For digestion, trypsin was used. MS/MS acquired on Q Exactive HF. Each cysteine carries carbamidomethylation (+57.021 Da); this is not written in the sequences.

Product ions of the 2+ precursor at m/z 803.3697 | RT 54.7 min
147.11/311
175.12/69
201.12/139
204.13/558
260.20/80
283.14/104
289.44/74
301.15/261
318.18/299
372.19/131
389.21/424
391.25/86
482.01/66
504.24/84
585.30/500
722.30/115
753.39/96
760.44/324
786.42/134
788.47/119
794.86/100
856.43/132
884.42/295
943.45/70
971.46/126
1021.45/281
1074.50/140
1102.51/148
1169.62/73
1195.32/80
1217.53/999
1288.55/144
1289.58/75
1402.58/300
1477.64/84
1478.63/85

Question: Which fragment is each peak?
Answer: 147.11: y1 | 204.13: y2 | 301.15: y3-NH3 | 318.18: y3 | 372.19: y4-NH3 | 389.21: y4 | 504.24: y5 | 585.30: b5 | 722.30: y7 | 753.39: b7 | 794.86: precursor-NH3 2+ | 856.43: a8 | 884.42: b8 | 971.46: b9 | 1021.45: y10 | 1074.50: a10 | 1102.51: b10 | 1217.53: b11 | 1288.55: b12

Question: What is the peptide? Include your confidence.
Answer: LGREEPAMSMDANGK
How sure: secure

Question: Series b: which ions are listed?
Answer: b5, b7, b8, b9, b10, b11 and b12.

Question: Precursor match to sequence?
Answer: Compared with the calculated m/z (803.3716), the error amounts to -2.4 ppm.